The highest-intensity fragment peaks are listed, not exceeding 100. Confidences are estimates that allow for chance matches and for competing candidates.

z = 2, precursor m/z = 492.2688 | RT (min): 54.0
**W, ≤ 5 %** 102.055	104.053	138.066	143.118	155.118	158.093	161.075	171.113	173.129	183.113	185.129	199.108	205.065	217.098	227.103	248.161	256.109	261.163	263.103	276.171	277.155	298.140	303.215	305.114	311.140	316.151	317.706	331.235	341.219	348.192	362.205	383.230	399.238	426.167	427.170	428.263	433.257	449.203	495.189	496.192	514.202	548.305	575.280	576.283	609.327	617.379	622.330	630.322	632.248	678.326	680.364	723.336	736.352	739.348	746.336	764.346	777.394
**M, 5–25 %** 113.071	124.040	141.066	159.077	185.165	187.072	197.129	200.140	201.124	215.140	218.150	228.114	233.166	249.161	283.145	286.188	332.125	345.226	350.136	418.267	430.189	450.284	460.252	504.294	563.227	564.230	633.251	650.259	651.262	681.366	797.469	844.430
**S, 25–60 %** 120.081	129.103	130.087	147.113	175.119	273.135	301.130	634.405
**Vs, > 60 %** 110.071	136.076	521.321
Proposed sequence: GEYIAFKR 0.99
Molecular formula: C46H70N12O12 | Share of listed intensity explained: 40% | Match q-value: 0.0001 | Protein match: Glycine--tRNA ligase beta subunit (glyS, Q8RH44) | Taxon: Fusobacterium nucleatum | Observed mass: 982.523 Da
Ions assigned: 102.06 imm. E, 120.08 imm. F, 136.08 imm. Y, 158.09 y1-NH3, 159.08 a2, 175.12 y1, 187.07 b2, 261.16 y4^2, 286.19 y2-NH3, 303.22 y2, 317.71 y5^2, 332.13 b3-H2O, 348.19 internal-YIA, 350.14 b3, 399.24 y6^2, 433.26 y3-NH3, 450.28 y3, 504.29 y4-NH3, 521.32 y4, 617.38 y5-NH3, 634.41 y5, 797.47 y6
Probable co-eluting peptide: HYFDSLAK [z=2] - 147.11 y1, 218.15 y2, 301.13 b2, 331.24 y3, 418.27 y4, 563.23 b4, 650.26 b5, 680.36 y6

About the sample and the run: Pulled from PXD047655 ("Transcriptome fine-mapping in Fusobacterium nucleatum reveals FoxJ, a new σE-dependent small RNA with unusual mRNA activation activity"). The sample was prepared from Fusobacterium nucleatum subsp. nucleatum ATCC 23726. Peptides were generated by digestion with trypsin. MS2 spectra: HCD, acquired on Orbitrap Fusion.